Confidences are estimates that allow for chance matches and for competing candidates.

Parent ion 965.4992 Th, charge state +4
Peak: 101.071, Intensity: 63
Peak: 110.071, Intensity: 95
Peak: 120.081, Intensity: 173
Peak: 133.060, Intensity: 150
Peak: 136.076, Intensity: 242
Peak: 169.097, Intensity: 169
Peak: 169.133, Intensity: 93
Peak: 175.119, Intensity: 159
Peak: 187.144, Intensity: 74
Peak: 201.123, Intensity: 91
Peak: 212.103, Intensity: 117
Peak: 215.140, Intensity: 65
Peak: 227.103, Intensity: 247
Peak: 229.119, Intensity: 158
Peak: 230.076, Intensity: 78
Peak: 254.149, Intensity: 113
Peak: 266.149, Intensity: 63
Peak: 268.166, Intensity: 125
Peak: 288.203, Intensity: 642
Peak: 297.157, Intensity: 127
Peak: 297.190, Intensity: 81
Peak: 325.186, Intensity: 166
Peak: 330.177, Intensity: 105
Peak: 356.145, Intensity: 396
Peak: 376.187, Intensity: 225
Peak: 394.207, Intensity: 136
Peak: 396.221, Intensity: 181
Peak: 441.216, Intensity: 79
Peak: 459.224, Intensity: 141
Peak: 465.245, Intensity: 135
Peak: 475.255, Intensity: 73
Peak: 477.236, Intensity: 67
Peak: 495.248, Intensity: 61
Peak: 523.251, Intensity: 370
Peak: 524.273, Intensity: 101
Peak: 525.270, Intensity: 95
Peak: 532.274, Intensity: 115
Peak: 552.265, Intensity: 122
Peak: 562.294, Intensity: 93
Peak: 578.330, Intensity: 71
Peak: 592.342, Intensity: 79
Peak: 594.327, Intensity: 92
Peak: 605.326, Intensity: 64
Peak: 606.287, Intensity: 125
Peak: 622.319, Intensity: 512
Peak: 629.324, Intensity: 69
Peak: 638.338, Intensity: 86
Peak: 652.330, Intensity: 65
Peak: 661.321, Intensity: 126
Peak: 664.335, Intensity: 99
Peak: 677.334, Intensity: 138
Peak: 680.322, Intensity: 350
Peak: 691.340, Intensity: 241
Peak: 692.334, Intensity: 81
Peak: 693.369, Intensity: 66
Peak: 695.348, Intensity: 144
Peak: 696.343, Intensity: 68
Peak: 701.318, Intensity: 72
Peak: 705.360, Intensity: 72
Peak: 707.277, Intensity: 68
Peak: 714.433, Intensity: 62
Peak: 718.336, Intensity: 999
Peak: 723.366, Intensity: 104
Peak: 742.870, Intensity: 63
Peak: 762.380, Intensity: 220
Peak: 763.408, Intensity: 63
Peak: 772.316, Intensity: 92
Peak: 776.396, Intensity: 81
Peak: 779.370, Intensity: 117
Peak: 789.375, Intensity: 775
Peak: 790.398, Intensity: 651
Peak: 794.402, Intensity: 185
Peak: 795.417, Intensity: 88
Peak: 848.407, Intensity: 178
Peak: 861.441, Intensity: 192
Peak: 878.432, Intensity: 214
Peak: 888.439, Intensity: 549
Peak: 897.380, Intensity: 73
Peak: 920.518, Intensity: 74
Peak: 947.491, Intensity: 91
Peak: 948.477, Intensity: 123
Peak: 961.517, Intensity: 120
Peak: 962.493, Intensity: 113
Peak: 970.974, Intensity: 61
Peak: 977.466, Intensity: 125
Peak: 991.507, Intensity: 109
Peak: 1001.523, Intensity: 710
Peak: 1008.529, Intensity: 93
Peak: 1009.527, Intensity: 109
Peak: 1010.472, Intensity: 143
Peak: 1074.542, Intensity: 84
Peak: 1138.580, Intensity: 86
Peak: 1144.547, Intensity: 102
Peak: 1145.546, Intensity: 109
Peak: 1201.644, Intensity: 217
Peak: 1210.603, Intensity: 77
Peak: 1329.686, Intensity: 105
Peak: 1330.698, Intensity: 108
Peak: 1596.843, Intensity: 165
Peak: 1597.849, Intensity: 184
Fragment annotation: 175.12 [y1 +R] | 288.20 [y2 +I] | 532.27 [y4 +ED] | 661.32 [y5 +E] | 718.34 [y6 +G] | 789.38 [y7 +A] | 888.44 [y8 +V] | 1001.52 [y9 +L] | 1201.64 [y11 +SI] | 1329.69 [y12 +Q] | 1596.84 [y15 +PAV] | 1138.58 [y22^2] | 229.12 [b2 +VE] | 376.19 [b3 +F] | 475.26 [b4 +V] | 723.37 [b6 +TF] | 794.40 [b7 +A] | 962.49 [b9 +PA] | 701.32 [y6-NH3] | 705.36 [b6-H2O] | 776.40 [b7-H2O] | 201.12 [a2] | 254.15 [PVG internal] | 266.15 [PAP internal] | 268.17 [PAV internal] | 297.16 [PAQ internal] | 325.19 [PVGA internal] | 356.15 [PEE internal] | 394.21 [PPAQ internal] | 396.22 [PAVQ internal] | 477.24 [EFVT internal] | 523.25 [PPAQE internal] | 525.27 [PAQEV internal] | 552.27 [PEEPV internal] | 562.29 [PAPPAQ internal] | 622.32 [PPAQEV internal] | 101.07 [imm(Q)] | 120.08 [imm(F)] | 1330.70 [y12+i] | 1597.85 [y15+i]
Top candidate: VEFVTFAPAPPAQEVPEEPVGAPAVQSILVAGEEDIR, 99%
PTMs: none
Precursor error: -1.3 ppm
Share of listed intensity explained: 55%
Bond coverage: 18 of 36
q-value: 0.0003
Neutral mass: 3857.968 Da

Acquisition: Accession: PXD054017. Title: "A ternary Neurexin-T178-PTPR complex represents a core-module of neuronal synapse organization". Species in the dataset: Mus musculus and Rattus norvegicus. The protease used was trypsin.